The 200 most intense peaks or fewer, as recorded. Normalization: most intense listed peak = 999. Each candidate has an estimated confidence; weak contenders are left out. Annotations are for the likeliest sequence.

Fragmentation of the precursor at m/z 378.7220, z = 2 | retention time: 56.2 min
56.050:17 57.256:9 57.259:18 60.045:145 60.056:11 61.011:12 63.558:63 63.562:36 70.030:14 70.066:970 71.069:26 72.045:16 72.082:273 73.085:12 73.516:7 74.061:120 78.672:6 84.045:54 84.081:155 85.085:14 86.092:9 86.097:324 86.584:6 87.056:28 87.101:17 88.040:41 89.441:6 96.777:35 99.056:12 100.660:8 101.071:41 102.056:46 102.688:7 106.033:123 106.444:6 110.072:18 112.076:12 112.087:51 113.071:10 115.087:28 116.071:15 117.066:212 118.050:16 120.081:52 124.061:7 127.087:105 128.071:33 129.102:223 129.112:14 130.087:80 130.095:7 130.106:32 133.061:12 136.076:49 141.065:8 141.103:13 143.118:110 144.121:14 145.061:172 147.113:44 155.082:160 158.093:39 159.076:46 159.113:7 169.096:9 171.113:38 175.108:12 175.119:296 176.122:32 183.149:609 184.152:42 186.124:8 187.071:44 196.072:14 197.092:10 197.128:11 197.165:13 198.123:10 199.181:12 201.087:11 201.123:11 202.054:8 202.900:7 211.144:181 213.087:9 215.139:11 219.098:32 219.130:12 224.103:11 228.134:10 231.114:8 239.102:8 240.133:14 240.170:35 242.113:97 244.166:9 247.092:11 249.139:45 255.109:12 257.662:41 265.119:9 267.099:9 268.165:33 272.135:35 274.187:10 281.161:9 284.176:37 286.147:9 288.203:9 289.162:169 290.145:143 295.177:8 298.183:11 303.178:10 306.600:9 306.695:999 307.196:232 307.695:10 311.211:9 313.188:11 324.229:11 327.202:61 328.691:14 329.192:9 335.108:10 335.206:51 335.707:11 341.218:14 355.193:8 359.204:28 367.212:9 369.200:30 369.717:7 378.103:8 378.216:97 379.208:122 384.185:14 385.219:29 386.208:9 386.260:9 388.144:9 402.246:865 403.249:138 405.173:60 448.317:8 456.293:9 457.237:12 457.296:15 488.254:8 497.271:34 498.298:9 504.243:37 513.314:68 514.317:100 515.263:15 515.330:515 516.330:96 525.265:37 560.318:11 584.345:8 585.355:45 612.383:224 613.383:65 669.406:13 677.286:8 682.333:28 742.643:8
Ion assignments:
y1	175.119
y2	289.162
y3	402.246
y4	515.330
y5	612.383
y5^2+	306.695
y6	669.406
y6^2+	335.206
b2	145.061
b3	242.113
b4	355.193
y1-17	158.093
y2-17	272.135
y3-17	385.219
y5-17^2+	298.183
b3-18	224.103
a1	60.045
a2	117.066
a4	327.202
prec-18^2+	369.717
internal GP-28	127.087
internal GP	155.082
internal PI-28	183.149
internal PI	211.144
internal LN	228.134
internal GPI	268.165
internal PIL	324.229
internal ILN	341.218
immonium P	70.066
immonium L/I	86.097
immonium N	87.056
immonium R-17	112.087
immonium R	129.112
immonium P M+1	71.069
immonium L/I M+1	87.101
y1 M+1	176.122
internal PI-28 M+1	184.152
y5^2+ M+1	307.196
y5^2+ M+2	307.695
y6^2+ M+1	335.707
y3 M+1	403.249
y4 M+1	516.330
y5 M+1	613.383
First choice: SGPILNR [99%]
Modified residues: none; Formula: C32H57N11O10; Calculated mass: 755.4290 Da; Matched intensity: 66%; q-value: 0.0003; Order not fixed by the main ion series: none

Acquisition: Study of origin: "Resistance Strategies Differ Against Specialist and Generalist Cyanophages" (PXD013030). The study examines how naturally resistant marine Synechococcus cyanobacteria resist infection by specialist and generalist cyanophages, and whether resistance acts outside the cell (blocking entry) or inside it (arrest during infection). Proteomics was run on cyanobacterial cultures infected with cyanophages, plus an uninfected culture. Experimental condition: organism: Synechococcus; treatment: cyanophage infection. Enzymatic digestion was performed using trypsin. Fragmentation by HCD; spectra measured on Q Exactive.